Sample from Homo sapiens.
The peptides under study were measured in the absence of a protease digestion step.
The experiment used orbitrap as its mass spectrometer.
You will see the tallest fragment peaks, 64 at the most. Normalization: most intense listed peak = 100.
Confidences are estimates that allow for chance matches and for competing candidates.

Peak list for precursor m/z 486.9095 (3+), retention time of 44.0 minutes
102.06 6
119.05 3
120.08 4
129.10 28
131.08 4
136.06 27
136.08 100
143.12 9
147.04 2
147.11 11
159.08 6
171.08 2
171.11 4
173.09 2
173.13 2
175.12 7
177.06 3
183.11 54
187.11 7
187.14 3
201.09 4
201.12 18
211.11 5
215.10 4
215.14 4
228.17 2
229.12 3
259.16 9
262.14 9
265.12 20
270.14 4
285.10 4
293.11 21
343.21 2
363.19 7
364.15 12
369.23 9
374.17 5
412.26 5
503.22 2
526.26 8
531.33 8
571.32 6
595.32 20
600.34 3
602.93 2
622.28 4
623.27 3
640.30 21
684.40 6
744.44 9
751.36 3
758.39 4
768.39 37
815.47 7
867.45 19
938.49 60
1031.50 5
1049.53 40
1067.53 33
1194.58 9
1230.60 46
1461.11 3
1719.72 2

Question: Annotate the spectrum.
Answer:
147.11: y1
262.14: y2
363.19: y3
526.26: y4
640.30: y5
768.39: y6
867.45: y7
938.49: y8
1067.53: y9
1230.60: y10
229.12: b2
129.10: y1-H2O
173.09: y3-H2O^2
622.28: y5-H2O
623.27: y5-NH3
751.36: y6-NH3
1049.53: y9-H2O
211.11: b2-H2O
374.17: b3-H2O
503.22: b4-H2O
102.06: a1
201.12: a2
143.12: internal-AV-CO
171.11: internal-AV
201.09: internal-EA
228.17: internal-VK
265.12: internal-YT
293.11: internal-YE
364.15: internal-YEA
136.08: immonium Y

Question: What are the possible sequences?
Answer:
1) EVYEAVKNYTDK 99%

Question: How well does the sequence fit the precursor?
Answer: Error +1.9 ppm vs. calculated m/z 486.9086.

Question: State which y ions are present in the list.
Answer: y1, y2, y3, y4, y5, y6, y7, y8, y9 and y10.

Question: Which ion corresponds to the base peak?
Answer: That peak, m/z 136.08, is immonium Y: the immonium ion of tyrosine.